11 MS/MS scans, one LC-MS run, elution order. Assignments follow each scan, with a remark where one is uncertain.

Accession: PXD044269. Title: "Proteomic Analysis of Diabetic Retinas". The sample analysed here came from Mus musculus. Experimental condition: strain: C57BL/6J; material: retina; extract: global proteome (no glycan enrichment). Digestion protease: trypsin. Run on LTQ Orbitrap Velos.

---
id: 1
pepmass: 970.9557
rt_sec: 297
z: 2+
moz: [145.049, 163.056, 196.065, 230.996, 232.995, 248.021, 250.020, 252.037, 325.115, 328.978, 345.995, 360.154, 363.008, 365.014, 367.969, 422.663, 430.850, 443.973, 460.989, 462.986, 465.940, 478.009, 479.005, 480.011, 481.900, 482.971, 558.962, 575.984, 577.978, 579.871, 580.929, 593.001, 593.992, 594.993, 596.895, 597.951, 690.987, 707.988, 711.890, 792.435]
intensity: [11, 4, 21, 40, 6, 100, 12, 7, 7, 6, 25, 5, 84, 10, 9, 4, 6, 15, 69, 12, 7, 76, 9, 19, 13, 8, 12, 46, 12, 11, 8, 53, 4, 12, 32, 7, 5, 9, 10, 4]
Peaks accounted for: no assignments
Leading candidate: no confident match

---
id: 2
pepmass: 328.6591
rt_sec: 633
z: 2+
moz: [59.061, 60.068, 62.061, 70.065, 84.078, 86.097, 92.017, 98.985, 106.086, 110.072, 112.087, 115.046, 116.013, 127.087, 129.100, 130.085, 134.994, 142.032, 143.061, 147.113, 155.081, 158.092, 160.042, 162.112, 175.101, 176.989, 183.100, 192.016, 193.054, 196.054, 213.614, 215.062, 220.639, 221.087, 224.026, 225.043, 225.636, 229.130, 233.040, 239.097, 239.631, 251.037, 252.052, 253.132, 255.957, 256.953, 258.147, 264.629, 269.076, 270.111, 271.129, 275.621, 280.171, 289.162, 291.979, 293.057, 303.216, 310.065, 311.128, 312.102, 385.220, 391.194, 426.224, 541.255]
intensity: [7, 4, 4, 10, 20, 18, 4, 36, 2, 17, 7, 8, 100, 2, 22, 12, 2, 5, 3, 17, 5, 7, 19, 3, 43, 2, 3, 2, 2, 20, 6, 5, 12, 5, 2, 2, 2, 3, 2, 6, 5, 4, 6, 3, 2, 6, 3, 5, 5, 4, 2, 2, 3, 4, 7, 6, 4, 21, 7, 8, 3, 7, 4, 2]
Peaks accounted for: no assignments
Leading candidate: no peptide assigned

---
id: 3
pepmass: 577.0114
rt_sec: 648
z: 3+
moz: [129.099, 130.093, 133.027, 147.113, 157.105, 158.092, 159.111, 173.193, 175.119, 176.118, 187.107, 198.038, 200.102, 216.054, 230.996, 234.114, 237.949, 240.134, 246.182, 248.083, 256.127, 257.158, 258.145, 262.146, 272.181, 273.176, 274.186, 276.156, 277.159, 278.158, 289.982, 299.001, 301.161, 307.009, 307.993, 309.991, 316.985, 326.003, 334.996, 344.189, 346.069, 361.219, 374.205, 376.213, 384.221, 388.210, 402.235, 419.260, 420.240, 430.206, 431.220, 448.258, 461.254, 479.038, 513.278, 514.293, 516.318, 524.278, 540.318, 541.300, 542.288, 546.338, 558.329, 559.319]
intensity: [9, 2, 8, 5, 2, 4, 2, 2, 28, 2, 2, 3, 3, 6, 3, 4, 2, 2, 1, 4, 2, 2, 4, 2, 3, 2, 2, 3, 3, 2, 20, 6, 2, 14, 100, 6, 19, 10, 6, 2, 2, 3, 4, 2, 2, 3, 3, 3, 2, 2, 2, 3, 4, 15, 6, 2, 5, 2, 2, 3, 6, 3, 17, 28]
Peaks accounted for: no assignments
Leading candidate: unknown

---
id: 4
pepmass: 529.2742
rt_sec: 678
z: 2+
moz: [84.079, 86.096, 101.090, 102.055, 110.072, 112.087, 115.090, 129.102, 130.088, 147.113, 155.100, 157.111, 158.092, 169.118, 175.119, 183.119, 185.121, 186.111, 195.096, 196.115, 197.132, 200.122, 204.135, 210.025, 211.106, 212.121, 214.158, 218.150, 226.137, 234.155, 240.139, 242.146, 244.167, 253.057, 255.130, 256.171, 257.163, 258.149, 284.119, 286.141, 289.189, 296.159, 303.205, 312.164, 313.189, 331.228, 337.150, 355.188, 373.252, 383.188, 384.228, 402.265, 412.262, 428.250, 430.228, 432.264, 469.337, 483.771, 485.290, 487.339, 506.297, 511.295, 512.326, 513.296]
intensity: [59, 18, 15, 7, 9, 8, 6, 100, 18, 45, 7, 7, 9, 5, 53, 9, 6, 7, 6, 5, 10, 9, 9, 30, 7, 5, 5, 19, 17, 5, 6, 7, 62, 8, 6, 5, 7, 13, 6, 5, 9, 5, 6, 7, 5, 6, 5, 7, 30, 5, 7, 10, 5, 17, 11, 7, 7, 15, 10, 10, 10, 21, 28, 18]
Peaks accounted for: no assignments
Leading candidate: unidentified

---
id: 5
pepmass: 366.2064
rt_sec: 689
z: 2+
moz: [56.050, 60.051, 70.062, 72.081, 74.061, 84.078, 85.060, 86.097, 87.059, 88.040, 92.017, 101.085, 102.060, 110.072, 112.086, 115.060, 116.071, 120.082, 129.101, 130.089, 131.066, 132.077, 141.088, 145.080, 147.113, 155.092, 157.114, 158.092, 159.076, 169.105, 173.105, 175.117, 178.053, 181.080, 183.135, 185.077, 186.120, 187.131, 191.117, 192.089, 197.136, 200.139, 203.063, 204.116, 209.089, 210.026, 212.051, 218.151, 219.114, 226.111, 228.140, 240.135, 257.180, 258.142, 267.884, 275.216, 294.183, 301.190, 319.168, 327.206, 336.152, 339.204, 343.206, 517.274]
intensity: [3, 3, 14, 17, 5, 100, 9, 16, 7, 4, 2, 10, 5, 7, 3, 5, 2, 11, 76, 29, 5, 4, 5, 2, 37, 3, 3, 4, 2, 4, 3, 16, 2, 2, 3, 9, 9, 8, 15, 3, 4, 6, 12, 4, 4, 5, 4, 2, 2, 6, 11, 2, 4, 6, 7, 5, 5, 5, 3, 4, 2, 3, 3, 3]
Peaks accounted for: no assignments
Leading candidate: unidentified

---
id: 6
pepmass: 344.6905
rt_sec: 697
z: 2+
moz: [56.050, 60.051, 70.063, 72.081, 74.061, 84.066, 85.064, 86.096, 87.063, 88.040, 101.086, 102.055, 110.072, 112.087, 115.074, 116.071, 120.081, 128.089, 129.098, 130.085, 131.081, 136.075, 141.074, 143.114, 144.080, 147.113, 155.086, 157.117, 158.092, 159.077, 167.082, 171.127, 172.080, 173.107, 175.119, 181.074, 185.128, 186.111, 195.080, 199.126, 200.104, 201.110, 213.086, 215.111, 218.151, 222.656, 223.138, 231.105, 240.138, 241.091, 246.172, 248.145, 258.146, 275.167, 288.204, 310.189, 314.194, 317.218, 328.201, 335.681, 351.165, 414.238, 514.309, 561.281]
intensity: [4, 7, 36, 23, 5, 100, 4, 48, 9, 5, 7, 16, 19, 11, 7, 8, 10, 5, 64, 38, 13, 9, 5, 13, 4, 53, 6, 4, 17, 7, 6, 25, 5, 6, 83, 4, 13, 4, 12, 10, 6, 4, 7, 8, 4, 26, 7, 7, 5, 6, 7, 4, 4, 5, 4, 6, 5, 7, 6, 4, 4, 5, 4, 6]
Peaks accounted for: no assignments
Leading candidate: no reliable match

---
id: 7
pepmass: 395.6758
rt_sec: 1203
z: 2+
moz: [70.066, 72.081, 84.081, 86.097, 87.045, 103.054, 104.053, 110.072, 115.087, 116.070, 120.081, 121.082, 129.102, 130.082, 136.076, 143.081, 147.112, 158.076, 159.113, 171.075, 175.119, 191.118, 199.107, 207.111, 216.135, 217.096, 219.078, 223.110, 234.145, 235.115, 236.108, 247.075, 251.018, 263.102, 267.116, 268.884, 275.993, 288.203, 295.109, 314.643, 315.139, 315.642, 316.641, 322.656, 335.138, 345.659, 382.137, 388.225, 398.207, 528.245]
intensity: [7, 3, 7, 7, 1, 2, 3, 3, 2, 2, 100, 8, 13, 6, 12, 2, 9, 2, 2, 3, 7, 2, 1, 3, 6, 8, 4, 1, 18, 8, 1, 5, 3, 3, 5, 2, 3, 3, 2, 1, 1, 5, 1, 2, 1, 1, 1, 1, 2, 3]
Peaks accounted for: no assignments
Leading candidate: unknown

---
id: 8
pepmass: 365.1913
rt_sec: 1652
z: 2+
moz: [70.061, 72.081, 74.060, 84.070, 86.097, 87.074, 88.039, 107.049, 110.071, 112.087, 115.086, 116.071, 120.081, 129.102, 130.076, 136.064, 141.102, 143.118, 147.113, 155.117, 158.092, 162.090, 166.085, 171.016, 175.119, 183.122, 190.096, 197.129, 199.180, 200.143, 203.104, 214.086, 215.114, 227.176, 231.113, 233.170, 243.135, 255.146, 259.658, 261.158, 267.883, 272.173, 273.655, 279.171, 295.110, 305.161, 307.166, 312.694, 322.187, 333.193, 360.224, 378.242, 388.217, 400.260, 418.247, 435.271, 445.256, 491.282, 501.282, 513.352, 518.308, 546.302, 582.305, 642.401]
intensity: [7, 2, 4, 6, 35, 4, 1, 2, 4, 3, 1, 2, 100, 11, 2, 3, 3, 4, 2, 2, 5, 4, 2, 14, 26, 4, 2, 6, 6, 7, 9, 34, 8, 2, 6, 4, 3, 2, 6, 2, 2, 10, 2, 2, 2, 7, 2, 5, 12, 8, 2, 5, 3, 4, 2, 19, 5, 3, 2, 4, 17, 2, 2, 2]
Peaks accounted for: no assignments
Leading candidate: unassigned

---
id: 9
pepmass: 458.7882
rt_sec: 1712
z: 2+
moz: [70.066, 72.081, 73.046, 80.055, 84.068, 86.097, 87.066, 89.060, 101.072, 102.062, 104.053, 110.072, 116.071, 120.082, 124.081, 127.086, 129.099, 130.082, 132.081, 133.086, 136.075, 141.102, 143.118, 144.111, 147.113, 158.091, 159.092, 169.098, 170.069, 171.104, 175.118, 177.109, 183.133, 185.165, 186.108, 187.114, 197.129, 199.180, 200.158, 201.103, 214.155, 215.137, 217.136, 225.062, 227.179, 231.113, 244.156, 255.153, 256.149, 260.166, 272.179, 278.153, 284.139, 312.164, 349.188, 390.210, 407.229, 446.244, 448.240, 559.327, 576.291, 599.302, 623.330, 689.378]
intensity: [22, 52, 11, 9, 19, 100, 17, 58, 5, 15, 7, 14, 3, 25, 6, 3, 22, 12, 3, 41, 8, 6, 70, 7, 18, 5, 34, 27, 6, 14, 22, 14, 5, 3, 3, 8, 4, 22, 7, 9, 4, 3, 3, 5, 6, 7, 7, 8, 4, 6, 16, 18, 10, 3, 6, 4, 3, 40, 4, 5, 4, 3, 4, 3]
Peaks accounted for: no assignments
Leading candidate: unknown

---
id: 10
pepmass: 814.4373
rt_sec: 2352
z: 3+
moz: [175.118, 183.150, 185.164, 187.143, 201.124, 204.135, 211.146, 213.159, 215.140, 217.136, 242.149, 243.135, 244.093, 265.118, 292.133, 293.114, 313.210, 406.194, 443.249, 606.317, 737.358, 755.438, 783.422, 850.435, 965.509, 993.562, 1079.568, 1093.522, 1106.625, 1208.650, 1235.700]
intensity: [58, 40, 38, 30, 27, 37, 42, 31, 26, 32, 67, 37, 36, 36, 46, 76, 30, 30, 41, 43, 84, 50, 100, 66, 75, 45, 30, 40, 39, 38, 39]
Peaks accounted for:
ion	m/z
y1 +R	175.118
y6	606.317
y7 +M	737.358
y8 +I	850.435
y10 +QD	1093.522
b2 +TL	215.140
b7	783.422
b9 +PL	993.562
b11 +LE	1235.700
a2	187.143
a7	755.438
Leading candidate: TLRDPSLPLLELQDIMTSVSGR, 90%

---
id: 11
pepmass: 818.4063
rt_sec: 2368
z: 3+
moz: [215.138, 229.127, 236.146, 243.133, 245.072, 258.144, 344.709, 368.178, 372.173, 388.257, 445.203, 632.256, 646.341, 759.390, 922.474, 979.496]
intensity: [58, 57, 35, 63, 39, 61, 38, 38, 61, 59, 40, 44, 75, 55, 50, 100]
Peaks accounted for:
ion	m/z
y3 +LQK	388.257
y5 +EE	646.341
y7 +YL	922.474
y8 +G	979.496
y2-NH3	258.144
internal LEE	372.173
Leading candidate: VGQTAFDVADEDILGYLEELQK, 60%; alternatively other, 40%